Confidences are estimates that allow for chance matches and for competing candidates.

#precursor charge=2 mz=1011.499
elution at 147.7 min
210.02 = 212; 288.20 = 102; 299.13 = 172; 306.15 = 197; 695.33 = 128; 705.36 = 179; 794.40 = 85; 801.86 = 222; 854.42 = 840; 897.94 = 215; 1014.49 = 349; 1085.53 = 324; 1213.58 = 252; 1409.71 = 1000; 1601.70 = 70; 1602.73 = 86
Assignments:
288.20 y2
299.13 internal NSP
695.33 y5
705.36 y12(2+)
794.40 y6
854.42 y16(2+)
897.94 y17(2+)
1014.49 y8
1085.53 y9
1213.58 y10
1409.71 y12
Match: INSPGGSPVQAGYVYDEIR
Posterior probability: 99%
Close rivals: n/a
Modified residues: none | Elemental formula: C89H136N24O30 | Monoisotopic mass: 2020.9854 Da | Measured neutral mass: 2020.983 Da

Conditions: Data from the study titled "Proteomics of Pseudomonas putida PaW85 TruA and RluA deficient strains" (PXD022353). Taxon: Pseudomonas putida KT2440. Sample conditions: strain: PaW85 (KT2440 isogenic); material: whole cells; genotype: rluA deletion; medium: M9 glucose + casamino acids; time: mid-log phase. The proteins underwent trypsin digestion. Data were collected on LTQ Orbitrap XL.